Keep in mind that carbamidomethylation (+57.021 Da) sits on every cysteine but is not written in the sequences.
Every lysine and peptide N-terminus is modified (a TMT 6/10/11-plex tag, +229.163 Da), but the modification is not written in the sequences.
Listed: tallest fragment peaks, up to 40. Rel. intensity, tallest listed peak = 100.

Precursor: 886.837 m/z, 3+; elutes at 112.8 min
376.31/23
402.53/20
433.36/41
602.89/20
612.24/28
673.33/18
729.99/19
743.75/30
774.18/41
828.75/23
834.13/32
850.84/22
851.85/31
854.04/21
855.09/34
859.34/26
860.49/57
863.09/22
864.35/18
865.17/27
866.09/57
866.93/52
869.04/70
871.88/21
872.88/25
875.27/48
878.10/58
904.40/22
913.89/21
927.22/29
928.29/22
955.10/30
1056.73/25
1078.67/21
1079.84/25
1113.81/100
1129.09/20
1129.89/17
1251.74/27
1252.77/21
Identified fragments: 376.31 (y1), 433.36 (y2), 1078.67 (y17^2), 1129.09 (y18^2), 828.75 (b12^2), 878.10 (b13^2), 913.89 (b14^2), 1113.81 (b18^2), 869.04 (b13-H2O^2), 955.10 (b15-H2O^2), 904.40 (y7 or b14-H2O^2)
Ranking:
1) GDTPVLDKGQGEVATIAN(+0.98)GK	about even, 50%

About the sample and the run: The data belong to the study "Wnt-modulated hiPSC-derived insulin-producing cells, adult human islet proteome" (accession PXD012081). Sample from Homo sapiens. Conditions of this sample: run type: fraction series; material: hiPSC-derived pancreatic endocrine cells and adult pancreatic islets (mixed in TMT pool); extract: basic pH reversed-phase peptide fraction. The proteins were cleaved with trypsin. Tandem mass spectra were obtained on Orbitrap Fusion by means of CID fragmentation. The fragment scans are low resolution (about ±0.5 m/z).